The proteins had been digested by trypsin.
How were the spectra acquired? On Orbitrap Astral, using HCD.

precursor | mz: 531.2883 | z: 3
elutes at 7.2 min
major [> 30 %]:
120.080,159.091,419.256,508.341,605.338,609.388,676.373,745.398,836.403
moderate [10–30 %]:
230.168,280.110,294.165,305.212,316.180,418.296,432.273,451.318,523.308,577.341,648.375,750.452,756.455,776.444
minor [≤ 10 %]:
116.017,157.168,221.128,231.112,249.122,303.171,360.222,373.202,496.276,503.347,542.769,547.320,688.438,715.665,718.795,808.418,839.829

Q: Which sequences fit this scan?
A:
1) [TMTpro]-NWAC[Carbamidomethyl]FTGK[TMTpro] (very high)

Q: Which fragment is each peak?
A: imm. F 120.080; y3 609.388; y2 508.341; b2 605.338; b1 419.256; imm. W 159.091; b3 676.373; b4 836.403; a2 577.341; whole tag 305.212; y4 756.455; a3 648.375; y1 451.318; internal FT-H2O 231.112; internal FT-CO 221.128; internal FT 249.122

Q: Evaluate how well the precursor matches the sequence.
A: The calculated value is m/z 531.2897, and the resulting error is -2.7 ppm.